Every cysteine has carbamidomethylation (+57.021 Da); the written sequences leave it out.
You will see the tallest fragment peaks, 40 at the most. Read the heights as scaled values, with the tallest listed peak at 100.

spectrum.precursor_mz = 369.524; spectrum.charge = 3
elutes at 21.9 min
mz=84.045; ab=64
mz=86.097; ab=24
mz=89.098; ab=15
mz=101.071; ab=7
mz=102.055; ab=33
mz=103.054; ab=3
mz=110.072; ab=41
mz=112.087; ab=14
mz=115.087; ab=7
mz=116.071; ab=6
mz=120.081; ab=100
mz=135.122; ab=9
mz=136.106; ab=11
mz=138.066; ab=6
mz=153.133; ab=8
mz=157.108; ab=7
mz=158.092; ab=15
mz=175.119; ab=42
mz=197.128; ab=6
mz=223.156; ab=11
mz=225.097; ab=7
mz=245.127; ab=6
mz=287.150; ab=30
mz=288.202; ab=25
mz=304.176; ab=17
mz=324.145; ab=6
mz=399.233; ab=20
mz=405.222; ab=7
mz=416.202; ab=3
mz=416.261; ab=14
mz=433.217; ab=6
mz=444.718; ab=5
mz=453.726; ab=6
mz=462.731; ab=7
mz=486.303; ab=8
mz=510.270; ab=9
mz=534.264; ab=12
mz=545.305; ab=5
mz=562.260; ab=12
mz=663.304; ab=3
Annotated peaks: 84.045 imm. E-H2O; 86.097 imm. L/I; 101.071 imm. Q; 102.055 imm. E; 112.087 imm. R-NH3; 120.081 imm. F; 157.108 y1-H2O; 158.092 y1-NH3; 175.119 y1; 287.150 b2-NH3; 288.202 y2; 304.176 b2; 399.233 y3-NH3; 405.222 a3; 416.261 y3; 433.217 b3; 534.264 a4; 545.305 y4; 562.260 b4
Top hit: FREEEQLR (very high)
Molecular formula: C47H75N15O16
Explained intensity: 71%
Species: Homo sapiens
Order not shown by the fragments: F1-R2

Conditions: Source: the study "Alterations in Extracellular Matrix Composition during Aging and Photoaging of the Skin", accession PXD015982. The sample originates from Homo sapiens. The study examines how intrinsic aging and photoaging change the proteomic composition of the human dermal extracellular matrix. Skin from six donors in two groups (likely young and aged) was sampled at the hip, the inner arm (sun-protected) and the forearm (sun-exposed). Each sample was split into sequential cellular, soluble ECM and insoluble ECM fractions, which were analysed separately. Conditions of this sample: material: skin, forearm (sun-exposed). Proteins were proteolysed with trypsin. Measurements were performed with LTQ Orbitrap Velos as the instrument.